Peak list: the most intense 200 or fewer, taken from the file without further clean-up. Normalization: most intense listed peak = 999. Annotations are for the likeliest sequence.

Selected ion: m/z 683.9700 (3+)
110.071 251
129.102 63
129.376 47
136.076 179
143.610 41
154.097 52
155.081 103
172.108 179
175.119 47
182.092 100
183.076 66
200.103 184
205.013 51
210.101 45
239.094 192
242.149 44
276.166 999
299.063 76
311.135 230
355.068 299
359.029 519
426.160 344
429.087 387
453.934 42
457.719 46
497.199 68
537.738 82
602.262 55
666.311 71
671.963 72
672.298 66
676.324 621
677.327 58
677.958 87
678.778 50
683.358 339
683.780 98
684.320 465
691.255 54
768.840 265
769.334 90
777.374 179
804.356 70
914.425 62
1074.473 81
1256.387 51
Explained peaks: y1 175.119, y2 276.166, y6 676.324, y7 777.374, y8 914.425, y8(2+) 457.719, y9 1074.473, y9(2+) 537.738, y10(2+) 602.262, y13(2+) 768.840, y14(2+) 804.356, b2 200.103, b2-18 182.092, b2-17 183.076, b3-17 311.135, b4-17 426.160, b5-17 497.199, b12-18(2+) 678.778, a2 172.108, parent-18(3+) 677.958, internal-AGI 242.149, imm. H 110.071, imm. Y 136.076, y6 M+1 677.327, y13(2+) M+1 769.334
Likeliest peptide: QAQDAGIYEC(cam)HTPSTDTR
Est. probability: 0.99
Runners-up: none in contention
Mods: carbamidomethylation on C10 | Molecular formula: C83H128N26O33S | Explained intensity: 59% | From protein: Immunoglobulin superfamily member 8 (IGSF8, Q969P0) | Residues: 118-135 | Neutral mass: 2048.888 Da | Residues the ladder does not order: Q1-A2, Q3-D4, G6-Y8, P13-D16

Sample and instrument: The sample was obtained from Homo sapiens. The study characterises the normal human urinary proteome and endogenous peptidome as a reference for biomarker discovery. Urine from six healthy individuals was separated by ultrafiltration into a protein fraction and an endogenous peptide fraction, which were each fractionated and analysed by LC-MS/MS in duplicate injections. Recorded for this sample: material: urine; clinical group: healthy; extract: protein fraction (ultrafiltration retentate, digested); fraction: fraction 6; method: LC-MS/MS, Q Exactive. Precursor fragmentation: HCD.